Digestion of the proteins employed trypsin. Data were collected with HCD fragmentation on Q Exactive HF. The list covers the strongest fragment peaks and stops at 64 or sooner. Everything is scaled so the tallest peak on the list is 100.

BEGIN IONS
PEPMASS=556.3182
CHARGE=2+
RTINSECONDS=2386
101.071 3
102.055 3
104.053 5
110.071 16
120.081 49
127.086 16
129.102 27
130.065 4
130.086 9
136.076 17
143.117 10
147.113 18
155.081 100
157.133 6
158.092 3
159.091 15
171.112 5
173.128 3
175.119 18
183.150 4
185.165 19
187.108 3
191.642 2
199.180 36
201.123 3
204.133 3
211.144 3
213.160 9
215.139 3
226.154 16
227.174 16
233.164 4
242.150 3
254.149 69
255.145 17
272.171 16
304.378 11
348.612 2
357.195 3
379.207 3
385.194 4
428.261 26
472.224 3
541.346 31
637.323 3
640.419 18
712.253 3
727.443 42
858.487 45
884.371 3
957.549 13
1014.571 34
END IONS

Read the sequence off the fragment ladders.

The precursor's neutral mass is 1110.622 Da, given m/z 556.3182 and charge 2+.

y series, read from the C-terminus, beginning at water plus a proton (19.018):
y1 175.119: +156.101 = R
y2 272.171: +97.052 = P
y? 428.261: +156.090 = a gap consistent with R, or G + V
y? 541.346: +113.085 = L/I
y? 640.419: +99.073 = V
y? 727.443: +87.024 = S
y? 858.487: +131.044 = M
y? 957.549: +99.062 = V
y? 1014.571: +57.022 = G
Remainder from the last y ion to MH+: 97.06 = P

The b series is read from the N-terminus and starts from a proton (1.007):
b2 155.081: +154.074 = a gap consistent with G + P
b3 254.149: +99.068 = V
b4 385.194: +131.045 = M
b5 472.224: +87.030 = S

These steps get as far as PGVMSVL[156.090]PR, leaving the gaps open. I and L are not distinguished.

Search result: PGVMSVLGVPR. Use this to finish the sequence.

156.090: GV, 156.090 by calculation
Whole peptide: calculated 1110.622 Da, measured 1110.622.

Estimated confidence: almost certain, 99%
Ions assigned: 104.053 (imm M) | 127.086 (a2) | 143.117 (int. LG-28) | 155.081 (b2) | 158.092 (y1-17) | 171.112 (int. LG) | 175.119 (y1) | 185.165 (int. VL-28) | 187.108 (int. SV) | 213.160 (int. VL) | 226.154 (a3) | 254.149 (b3) | 255.145 (y2-17) | 272.171 (y2) | 357.195 (a4) | 385.194 (b4) | 428.261 (y4) | 472.224 (b5) | 541.346 (y5) | 640.419 (y6) | 727.443 (y7) | 858.487 (y8) | 957.549 (y9) | 1014.571 (y10)